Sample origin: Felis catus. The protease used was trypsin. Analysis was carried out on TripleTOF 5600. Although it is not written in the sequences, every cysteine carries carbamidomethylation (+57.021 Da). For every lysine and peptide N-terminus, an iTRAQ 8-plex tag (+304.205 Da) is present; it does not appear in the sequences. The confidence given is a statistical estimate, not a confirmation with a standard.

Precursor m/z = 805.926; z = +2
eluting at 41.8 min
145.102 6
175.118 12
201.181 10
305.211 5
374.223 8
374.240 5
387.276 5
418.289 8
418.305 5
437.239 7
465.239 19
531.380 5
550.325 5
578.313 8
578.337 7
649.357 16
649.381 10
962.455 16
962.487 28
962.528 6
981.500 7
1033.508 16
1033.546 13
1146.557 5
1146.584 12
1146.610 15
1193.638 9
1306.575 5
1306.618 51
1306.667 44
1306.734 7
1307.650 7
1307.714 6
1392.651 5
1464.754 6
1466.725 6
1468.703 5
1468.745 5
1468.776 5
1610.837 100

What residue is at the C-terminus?
R = arginine.

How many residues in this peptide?
11 residues long.

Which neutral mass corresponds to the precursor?
First m/z − 1.00728, then × 2: 1609.837 Da.

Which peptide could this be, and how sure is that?
- CLAPMMSEVLR (confidence 0.99)

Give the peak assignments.
175.118 = y1; 305.211 = whole tag; 387.276 = y3; 465.239 = b1; 550.325 = a2; 578.337 = b2; 649.357 = b3; 962.487 = y8; 1033.508 = y9; 1146.610 = y10; 1610.837 = p

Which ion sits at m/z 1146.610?
Ion y10 is the peak at m/z 1146.610: the last 10 residues (LAPMMSEVLR), charge 1+.